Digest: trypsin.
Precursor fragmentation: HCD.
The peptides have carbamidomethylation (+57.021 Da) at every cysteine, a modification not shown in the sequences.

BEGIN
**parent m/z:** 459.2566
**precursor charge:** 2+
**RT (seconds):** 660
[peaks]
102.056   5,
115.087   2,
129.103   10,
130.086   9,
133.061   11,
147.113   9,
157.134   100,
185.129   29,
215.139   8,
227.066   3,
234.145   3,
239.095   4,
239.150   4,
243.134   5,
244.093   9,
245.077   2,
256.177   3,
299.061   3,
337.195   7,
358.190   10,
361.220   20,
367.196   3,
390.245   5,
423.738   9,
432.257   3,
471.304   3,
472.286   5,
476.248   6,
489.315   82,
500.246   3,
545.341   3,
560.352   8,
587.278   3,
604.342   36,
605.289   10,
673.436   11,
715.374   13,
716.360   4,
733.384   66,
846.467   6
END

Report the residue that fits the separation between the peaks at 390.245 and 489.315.
The two peaks differ by 99.070; this matches valine (V), residue mass 99.068.

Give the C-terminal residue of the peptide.
Lysine, i.e. K.

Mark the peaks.
| m/z | ion |
|---|---|
| 147.113 | y_1 |
| 234.145 | y_2 |
| 390.245 | y_3 |
| 489.315 | y_4 |
| 604.342 | y_5 |
| 733.384 | y_6 |
| 367.196 | y_6^2+ |
| 846.467 | y_7 |
| 423.738 | y_7^2+ |
| 185.129 | b_2 |
| 129.103 | y_1-H2O |
| 130.086 | y_1-NH3 |
| 471.304 | y_4-H2O |
| 472.286 | y_4-NH3 |
| 715.374 | y_6-H2O |
| 716.360 | y_6-NH3 |
| 358.190 | y_6-H2O^2+ |
| 157.134 | a_2 |
| 215.139 | int LE-CO |
| 227.066 | int ED-H2O |
| 243.134 | int LE |
| 245.077 | int ED |
| 256.177 | int VR |
| 500.246 | int EDVR |
| 102.056 | E immonium |

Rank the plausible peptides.
ALEDVRSK, 99%